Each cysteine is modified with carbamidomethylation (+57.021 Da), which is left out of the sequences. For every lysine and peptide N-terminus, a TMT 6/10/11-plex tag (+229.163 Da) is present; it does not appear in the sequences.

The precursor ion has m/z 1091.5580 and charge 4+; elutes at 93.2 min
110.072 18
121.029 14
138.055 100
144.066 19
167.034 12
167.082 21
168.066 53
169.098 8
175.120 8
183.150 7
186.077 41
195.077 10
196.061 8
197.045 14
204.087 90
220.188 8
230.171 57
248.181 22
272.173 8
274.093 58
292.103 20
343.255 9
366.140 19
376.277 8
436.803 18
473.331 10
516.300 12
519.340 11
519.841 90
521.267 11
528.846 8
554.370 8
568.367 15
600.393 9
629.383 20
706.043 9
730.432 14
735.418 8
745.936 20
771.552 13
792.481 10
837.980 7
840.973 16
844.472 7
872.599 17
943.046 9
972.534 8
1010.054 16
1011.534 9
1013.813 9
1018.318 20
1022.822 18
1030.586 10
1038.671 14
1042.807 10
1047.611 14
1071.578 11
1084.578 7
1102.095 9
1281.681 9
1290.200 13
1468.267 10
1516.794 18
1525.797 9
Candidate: IAKTPS[+79.9663]PPEEPSPLPS[+79.9663]PTAS[+79.9663]PNHTLAPASPAPVRPR
Match confidence: toss-up, 55%
Other possibilities: IAKTPS[+79.9663]PPEEPS[+79.9663]PLPSPTAS[+79.9663]PNHTLAPASPAPVRPR, long shot, 15%; IAKTPS[+79.9663]PPEEPSPLPS[+79.9663]PT[+79.9663]ASPNHTLAPASPAPVRPR, long shot, 5%
Measured neutral mass: 4362.203 Da
Annotated peaks (first sequence): 175.120 is y1+; 272.173 is y2+; 792.481 is y7+; 1047.611 is y10+; 735.418 is y14++; 840.973 is y16++; 343.255 is b1+; 771.552 is b3+; 872.599 is b4+; 436.803 is b4++; 1030.586 is y10-NH3+; 1010.054 is y20-H3PO4++; 1038.671 is b6-H3PO4+; 519.841 is b6-H3PO4++; 568.367 is b7-H3PO4++; 745.936 is b10-H3PO4++; 837.980 is b12-H3PO4++; 943.046 is b14-H3PO4++; 110.072 is H immonium; 230.171 is cleaved tag

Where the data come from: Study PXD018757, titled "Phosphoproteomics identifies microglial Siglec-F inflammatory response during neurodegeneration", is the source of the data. The sample under study is from Mus musculus. Sample details: method: TMT labelled, phosphopeptide enrichment, LC-MS/MS. The digesting enzyme was trypsin. The peptide ions were fragmented by HCD.